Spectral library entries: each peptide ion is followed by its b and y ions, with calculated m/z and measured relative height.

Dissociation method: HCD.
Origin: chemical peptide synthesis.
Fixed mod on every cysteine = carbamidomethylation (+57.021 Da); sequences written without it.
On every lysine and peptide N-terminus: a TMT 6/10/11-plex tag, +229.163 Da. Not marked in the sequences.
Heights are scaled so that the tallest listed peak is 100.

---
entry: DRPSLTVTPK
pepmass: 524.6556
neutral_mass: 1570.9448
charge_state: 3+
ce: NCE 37
peak_list:
  237.168: 24  # y2++
  251.153: 9  # b2++
  287.692: 5  # y3++
  343.195: 5  # b4++
  345.197: 6  # b1
  376.276: 25  # y1
  399.737: 4  # b5++
  450.261: 19  # b6++
  473.328: 100  # y2
  499.795: 16  # b7++
  501.298: 5  # b2
  550.319: 23  # b8++
  574.376: 27  # y3
  598.845: 1  # b9++
  614.385: 8  # y9++
  673.445: 11  # y4
  774.492: 8  # y5
  798.467: 3  # b5
  887.576: 1  # y6
  899.515: 7  # b6
  998.583: 7  # b7
  1071.661: 12  # y8
  1099.631: 13  # b8

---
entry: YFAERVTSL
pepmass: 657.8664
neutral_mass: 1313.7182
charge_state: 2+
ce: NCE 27
peak_list:
  132.102: 7  # y1
  219.134: 51  # y2
  320.182: 23  # y3
  393.234: 92  # b1
  448.745: 68  # b5++
  498.279: 31  # b6++
  540.302: 70  # b2
  548.803: 51  # b7++
  575.351: 69  # y5
  592.319: 100  # b8++
  611.339: 35  # b3
  740.382: 68  # b4
  775.431: 25  # y7
  922.499: 74  # y8

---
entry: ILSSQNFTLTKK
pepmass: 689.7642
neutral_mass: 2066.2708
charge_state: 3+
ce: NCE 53
peak_list:
  343.254: 100  # b1
  376.276: 32  # y1
  456.338: 43  # b2
  543.370: 26  # b3
  630.402: 10  # b4
  733.534: 3  # y2
  758.461: 8  # b5
  834.581: 2  # y3
  872.504: 8  # b6
  947.665: 1  # y4
  1019.572: 1  # b7

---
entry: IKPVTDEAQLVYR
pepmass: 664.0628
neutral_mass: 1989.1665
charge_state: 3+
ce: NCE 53
peak_list:
  175.119: 100  # y1
  338.182: 24  # y2
  343.254: 68  # b1
  350.760: 36  # b2++
  399.286: 5  # b3++
  437.251: 12  # y3
  448.820: 14  # b4++
  499.344: 6  # b5++
  550.335: 12  # y4
  556.858: 86  # b6++
  621.379: 24  # b7++
  656.897: 4  # b8++
  678.393: 4  # y5
  700.512: 9  # b2
  749.430: 13  # y6
  878.473: 19  # y7
  993.500: 3  # y8
  1094.548: 2  # y9
  1112.708: 4  # b6
  1290.669: 4  # y11

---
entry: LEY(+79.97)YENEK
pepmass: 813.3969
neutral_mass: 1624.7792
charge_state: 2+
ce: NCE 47
peak_list:
  343.254: 81  # b1
  376.276: 53  # y1
  472.297: 100  # b2
  505.318: 17  # y2
  619.361: 12  # y3
  715.327: 21  # b3
  748.404: 7  # y4
  878.390: 4  # b4
  911.467: 4  # y5
  1007.432: 2  # b5
  1121.475: 2  # b6

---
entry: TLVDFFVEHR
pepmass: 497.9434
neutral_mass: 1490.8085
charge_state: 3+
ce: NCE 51
peak_list:
  156.593: 3  # y2++
  175.119: 69  # y1
  312.178: 50  # y2
  331.218: 100  # b1
  441.220: 17  # y3
  444.302: 82  # b2
  540.289: 18  # y4
  543.370: 24  # b3
  658.397: 84  # b4
  687.357: 7  # y5
  805.466: 2  # b5
  834.426: 1  # y6

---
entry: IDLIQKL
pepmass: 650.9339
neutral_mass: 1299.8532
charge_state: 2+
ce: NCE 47
peak_list:
  132.102: 4  # y1
  343.254: 15  # b1
  458.281: 100  # b2
  489.360: 13  # y2
  571.365: 37  # b3
  617.418: 13  # y3
  684.449: 13  # b4
  730.502: 6  # y4
  812.508: 6  # b5
  843.586: 3  # y5
  958.613: 3  # y6